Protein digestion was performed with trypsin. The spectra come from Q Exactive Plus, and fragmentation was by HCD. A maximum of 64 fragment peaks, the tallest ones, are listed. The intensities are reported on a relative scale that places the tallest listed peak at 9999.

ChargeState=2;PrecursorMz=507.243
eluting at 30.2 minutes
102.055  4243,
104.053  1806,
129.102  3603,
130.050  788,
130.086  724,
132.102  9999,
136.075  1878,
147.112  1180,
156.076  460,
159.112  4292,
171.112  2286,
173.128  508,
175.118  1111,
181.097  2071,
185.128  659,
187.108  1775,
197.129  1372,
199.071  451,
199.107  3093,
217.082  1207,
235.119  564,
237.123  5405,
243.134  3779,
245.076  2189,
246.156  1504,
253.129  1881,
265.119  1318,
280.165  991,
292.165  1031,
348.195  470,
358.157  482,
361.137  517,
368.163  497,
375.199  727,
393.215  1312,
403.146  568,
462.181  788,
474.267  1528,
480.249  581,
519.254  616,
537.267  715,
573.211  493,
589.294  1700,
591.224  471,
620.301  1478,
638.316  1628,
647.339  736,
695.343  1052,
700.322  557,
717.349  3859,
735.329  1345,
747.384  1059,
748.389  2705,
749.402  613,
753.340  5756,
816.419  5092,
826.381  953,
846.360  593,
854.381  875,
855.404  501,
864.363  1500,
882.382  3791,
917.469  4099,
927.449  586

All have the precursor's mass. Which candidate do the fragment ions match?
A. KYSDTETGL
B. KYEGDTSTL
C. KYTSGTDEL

Chosen: C (KYTSGTDEL). b and y ions matched in the spectrum: 3 for A, 3 for B and 8 for C.

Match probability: 99%
Peak identities: Imm-E (102.055), y1+ (132.102), Imm-Y (136.075), y2-H2O+ (243.134), b2+ (292.165), y3-H2O+ (358.157), internal SGTD (361.137), b7-H2O++ (368.163), b3-H2O+ (375.199), b3+ (393.215), internal GTDE (403.146), b4+ (480.249), b5-H2O+ (519.254), b5+ (537.267), b6-H2O+ (620.301), b6+ (638.316), b7-H2O+ (735.329), b7+ (753.340), b8-H2O+ (864.363), b8+ (882.382)